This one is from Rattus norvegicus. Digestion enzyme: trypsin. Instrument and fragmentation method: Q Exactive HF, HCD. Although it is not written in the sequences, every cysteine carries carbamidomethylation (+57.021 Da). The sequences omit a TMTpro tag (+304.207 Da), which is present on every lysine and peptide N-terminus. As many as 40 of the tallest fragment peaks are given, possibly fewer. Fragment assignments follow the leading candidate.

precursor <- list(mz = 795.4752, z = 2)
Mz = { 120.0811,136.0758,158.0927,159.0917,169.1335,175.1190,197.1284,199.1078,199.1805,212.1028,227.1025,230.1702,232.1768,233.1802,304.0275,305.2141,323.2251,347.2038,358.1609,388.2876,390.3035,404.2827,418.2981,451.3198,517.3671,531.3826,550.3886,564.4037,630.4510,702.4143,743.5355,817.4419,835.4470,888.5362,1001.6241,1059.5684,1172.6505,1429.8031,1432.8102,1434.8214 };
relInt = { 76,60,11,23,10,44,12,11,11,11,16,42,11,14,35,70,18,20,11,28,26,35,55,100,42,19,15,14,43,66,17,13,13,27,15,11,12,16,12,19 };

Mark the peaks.
y(1) +R	175.12
y(3) +AT	347.20
y(6) +LLE	702.41
y(7) +D	817.44
y(9) +IE	1059.57
y(10) +I	1172.65
b(1) +I	418.30
b(2) +I	531.38
b(5) +IED	888.54
b(6) +L	1001.62
y(1)-NH3	158.09
a(1)	390.30
IED internal	358.16
intact tag	305.21

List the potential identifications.
IIIEDLLEATR, probability 99%

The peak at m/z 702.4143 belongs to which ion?
The peak at m/z 702.4143 belongs to y(6), i.e. the last 6 residues (LLEATR), charge 1+.

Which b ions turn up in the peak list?
b1, b2, b5 and b6.

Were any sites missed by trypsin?
No.

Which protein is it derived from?
Stalled ribosome sensor GCN1 (Gcn1, F1LRI5), residues 2151 to 2161; it is shared, with other genes numbering 1.